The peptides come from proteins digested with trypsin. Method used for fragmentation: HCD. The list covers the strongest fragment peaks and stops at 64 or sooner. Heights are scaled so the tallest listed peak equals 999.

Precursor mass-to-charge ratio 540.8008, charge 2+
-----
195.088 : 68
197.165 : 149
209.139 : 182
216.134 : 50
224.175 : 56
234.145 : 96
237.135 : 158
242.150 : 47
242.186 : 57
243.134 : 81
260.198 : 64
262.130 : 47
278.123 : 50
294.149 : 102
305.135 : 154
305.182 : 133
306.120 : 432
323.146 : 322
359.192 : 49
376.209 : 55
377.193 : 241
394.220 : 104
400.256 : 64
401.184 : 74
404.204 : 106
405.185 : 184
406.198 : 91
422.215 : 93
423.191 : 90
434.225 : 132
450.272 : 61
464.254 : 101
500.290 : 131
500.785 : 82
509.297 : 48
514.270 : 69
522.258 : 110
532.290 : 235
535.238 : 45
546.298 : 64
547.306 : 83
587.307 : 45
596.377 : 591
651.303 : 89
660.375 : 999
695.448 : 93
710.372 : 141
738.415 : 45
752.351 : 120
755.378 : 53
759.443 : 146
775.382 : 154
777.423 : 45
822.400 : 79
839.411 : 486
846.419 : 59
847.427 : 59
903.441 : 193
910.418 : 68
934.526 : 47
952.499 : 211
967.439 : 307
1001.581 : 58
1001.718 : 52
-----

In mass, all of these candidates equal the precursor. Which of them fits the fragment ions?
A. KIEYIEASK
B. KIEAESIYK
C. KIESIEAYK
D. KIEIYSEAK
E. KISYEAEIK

Candidate A: KIEYIEASK. Number of matched b and y ions: 8 for A, 4 for B, 4 for C, 5 for D and 4 for E.

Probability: 0.99
Identified fragments:
839.411 y7
532.290 precursor-NH3^2+
952.499 y8
710.372 y6
305.182 y3
434.225 y4
234.145 y2
406.198 int. IEY
547.306 y5
242.186 b2
224.175 b2-H2O
216.134 y2-H2O
535.238 int. EYIE
Probable co-eluting peptide: IGASTEVEM[Oxidation]K [z=2] - b3 242.150, y2 294.149, y3 423.191, y4 522.258, y5 651.303, y6 752.351, y8 910.418, y9 967.439